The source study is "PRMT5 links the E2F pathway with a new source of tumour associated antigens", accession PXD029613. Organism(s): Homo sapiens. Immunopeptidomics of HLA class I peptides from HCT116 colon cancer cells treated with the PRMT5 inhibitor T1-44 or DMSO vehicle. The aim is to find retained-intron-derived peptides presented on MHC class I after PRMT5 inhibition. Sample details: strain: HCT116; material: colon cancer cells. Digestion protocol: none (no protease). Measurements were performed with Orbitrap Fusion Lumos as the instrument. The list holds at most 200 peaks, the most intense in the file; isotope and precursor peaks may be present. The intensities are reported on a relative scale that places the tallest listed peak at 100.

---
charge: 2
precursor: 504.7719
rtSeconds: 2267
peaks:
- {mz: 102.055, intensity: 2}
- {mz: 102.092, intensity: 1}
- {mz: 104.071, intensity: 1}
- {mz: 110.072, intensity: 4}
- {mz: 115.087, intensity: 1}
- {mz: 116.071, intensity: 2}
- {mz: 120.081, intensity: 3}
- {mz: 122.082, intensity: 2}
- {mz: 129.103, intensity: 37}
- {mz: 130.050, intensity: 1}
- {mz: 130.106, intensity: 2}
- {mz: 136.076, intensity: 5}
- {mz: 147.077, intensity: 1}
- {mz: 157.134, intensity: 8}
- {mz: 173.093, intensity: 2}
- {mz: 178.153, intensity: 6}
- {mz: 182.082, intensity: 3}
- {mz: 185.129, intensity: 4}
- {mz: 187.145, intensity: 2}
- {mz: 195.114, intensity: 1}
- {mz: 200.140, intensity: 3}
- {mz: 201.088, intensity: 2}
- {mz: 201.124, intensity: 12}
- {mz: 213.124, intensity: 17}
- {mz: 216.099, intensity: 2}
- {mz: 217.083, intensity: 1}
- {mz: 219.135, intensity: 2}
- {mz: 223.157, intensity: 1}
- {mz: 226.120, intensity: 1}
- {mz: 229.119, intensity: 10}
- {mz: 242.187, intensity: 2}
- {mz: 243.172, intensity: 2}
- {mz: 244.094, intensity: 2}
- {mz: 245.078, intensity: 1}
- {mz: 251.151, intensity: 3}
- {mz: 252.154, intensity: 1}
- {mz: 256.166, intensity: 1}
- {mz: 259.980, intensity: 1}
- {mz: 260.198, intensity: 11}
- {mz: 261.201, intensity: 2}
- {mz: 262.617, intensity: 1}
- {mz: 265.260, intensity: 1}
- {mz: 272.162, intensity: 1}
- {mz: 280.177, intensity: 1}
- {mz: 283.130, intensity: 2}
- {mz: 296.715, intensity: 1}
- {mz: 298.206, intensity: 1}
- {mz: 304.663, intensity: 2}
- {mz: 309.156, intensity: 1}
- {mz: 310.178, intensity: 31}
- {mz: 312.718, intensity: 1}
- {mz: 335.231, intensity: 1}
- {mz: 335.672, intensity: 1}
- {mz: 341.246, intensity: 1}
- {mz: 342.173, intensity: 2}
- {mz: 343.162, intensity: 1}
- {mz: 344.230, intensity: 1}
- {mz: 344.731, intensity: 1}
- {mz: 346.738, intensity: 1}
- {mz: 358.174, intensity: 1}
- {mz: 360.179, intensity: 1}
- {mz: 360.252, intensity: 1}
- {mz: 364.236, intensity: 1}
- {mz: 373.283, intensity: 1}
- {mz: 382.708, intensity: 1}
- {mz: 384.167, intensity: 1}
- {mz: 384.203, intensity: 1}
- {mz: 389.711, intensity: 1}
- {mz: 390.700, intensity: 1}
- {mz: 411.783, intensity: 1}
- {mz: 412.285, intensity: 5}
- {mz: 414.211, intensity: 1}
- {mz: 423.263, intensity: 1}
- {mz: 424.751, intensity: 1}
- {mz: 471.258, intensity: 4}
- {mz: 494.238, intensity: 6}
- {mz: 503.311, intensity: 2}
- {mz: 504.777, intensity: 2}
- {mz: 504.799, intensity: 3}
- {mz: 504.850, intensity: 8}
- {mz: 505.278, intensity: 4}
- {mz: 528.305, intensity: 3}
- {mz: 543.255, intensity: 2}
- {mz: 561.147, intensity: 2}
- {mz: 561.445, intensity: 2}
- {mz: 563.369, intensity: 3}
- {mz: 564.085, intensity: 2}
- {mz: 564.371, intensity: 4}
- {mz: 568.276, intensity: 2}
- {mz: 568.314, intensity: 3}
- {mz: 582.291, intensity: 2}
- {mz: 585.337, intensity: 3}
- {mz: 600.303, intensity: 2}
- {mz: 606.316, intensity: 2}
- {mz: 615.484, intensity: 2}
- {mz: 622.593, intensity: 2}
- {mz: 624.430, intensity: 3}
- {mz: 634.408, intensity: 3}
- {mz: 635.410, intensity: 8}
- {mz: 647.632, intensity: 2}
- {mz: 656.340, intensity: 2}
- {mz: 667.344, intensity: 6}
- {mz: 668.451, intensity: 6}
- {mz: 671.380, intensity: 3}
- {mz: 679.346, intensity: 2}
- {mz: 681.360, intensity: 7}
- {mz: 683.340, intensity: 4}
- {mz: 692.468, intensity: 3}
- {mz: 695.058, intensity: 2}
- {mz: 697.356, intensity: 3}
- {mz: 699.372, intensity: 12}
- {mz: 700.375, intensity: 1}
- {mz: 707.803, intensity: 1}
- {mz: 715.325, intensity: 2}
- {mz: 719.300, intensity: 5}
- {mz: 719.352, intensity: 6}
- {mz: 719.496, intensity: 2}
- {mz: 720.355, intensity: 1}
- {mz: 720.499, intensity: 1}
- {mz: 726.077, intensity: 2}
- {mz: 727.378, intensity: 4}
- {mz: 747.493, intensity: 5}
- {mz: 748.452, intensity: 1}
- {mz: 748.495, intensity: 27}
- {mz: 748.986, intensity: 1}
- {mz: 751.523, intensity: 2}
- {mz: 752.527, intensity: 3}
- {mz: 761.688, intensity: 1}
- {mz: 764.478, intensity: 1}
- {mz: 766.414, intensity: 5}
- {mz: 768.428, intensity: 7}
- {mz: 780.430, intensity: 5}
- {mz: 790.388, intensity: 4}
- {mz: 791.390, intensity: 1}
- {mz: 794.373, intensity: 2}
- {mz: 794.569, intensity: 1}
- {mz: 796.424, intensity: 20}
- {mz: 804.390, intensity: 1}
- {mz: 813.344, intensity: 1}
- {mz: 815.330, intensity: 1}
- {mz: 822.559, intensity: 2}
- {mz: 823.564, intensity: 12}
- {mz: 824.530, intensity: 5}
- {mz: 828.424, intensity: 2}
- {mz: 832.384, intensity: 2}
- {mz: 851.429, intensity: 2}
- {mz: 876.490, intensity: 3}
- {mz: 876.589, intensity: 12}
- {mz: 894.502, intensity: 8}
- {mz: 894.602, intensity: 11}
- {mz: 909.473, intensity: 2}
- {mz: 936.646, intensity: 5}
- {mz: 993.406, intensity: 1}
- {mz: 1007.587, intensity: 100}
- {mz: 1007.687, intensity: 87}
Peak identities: y1 at 116.07 | y2 at 213.12 | y3 at 310.18 | y4 at 423.26 | y7 at 780.43 | y8 at 909.47 | b2 at 229.12 | b3 at 343.16 | b6 at 699.37 | b7 at 796.42 | y2-H2O at 195.11 | b5-H2O at 568.28 | b6-H2O at 681.36 | b7-H2O^2 at 389.71 | a2 at 201.12 | a6 at 671.38 | a7 at 768.43 | prec^2 at 504.78 | imm E at 102.06 | b6 M+1 at 700.38
Leading candidate: VENDKLPPP
Estimated confidence: 0.99
Alternatives: n/a
Modified residues: none; Chemical formula: C45H73N11O15; Calculated monoisotopic mass: 1007.5288 Da; Precursor error: +0.5 ppm; Explained intensity: 19%; Bonds covered: 7 of 8; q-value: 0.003; From protein: Rab5 GDP/GTP exchange factor (RABGEF1, Q9UJ41); Protein positions: 475-483; Taxon: Homo sapiens; Observed mass: 1007.529 Da
Another precursor seems to contribute: ALAKHLIKI [z=2] - b2 at 185.13 | b3 at 256.17 | y2 at 260.20 | y3 at 373.28 | b6 at 634.41 | b7 at 747.49 | y6 at 751.52 | y7 at 822.56